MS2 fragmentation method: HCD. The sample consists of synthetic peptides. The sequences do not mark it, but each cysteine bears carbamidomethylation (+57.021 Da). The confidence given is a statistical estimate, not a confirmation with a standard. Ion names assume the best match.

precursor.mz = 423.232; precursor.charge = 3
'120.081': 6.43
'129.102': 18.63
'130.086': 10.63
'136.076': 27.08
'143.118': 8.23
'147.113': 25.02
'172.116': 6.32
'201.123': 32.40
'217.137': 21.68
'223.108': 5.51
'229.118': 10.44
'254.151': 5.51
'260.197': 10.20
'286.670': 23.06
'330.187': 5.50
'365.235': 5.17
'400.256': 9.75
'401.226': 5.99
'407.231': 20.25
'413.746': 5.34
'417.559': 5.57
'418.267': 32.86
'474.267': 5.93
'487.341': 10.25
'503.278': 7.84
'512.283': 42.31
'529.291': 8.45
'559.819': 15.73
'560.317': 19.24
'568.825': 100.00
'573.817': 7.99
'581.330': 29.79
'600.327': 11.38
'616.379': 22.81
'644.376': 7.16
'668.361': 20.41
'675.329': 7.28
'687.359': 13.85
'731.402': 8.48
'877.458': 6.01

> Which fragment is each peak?
| m/z | ion |
|---|---|
| 129.10 | y(1)-H2O |
| 130.09 | y(1)-NH3 |
| 136.08 | immonium Y |
| 147.11 | y(1) |
| 217.14 | a(2) |
| 260.20 | y(2) |
| 400.26 | y(4)-H2O |
| 417.56 | prec-NH3^3 |
| 418.27 | y(4) |
| 503.28 | y(9)-H2O^2 |
| 512.28 | y(9)^2 |
| 529.29 | b(4) |
| 559.82 | y(10)-H2O^2 |
| 560.32 | y(10)-NH3^2 |
| 568.83 | y(10)^2 |
| 581.33 | y(5) |
| 600.33 | b(5) |
| 668.36 | y(6) |
| 687.36 | b(6) |

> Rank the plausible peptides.
* MLRQASYGTIK [high]

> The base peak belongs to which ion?
Ion: y(10)^2. m/z: 568.825. Corresponds to the last 10 residues (LRQASYGTIK), charge 2+.

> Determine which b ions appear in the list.
b4, b5 and b6.

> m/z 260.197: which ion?
Ion: y(2). m/z: 260.197. Corresponds to the last 2 residues (IK), charge 1+.